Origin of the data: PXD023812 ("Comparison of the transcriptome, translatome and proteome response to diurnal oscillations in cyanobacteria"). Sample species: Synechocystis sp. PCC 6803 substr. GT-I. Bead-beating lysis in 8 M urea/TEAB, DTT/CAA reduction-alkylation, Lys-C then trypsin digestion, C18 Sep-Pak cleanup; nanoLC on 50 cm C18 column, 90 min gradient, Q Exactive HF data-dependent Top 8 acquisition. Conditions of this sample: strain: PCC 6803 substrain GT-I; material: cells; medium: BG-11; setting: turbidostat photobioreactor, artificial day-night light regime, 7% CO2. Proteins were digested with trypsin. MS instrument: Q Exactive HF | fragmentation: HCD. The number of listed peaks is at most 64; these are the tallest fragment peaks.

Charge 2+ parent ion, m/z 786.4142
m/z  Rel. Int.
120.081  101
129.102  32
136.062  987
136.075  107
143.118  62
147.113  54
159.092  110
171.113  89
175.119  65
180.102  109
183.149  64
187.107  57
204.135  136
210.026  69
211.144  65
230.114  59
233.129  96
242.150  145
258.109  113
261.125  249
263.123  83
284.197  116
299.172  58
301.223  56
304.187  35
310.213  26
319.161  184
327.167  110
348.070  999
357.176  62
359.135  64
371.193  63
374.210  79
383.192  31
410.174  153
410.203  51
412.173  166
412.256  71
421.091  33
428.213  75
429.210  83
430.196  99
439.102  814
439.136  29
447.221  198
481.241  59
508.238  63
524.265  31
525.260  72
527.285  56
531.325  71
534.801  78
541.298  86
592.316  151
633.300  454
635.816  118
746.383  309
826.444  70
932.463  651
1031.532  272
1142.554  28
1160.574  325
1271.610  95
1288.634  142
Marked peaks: {"y1": 147.113, "y2": 204.135, "y3": 319.161, "y4": 447.221, "y5": 633.300, "y6": 746.383, "y7": 932.463, "y8": 1031.532, "y9": 1160.574, "y10": 1288.634, "b2": 171.113, "b3": 284.197, "b4": 412.256, "b5": 541.298, "b7": 826.444, "y1-H2O": 129.102, "y2-NH3": 187.107, "y4-H2O": 429.210, "y4-NH3": 430.196, "y9-H2O": 1142.554, "y10-NH3": 1271.610, "y10-H2O 2+": 635.816, "a2": 143.118, "int GIQ": 299.172, "int QEV": 357.176, "int IQE": 371.193, "int GIQE": 428.213, "imm(W)": 159.092}
Matches: {"LGIQEVWLWQDGK": "99%"}
Mods: none | Mass error: -0.3 ppm | Explained intensity: 43% | Backbone bonds with an ion: 11 of 12 | From protein: Slr1315 protein (slr1315, P72589) | Order not fixed by the main ion series: L1-G2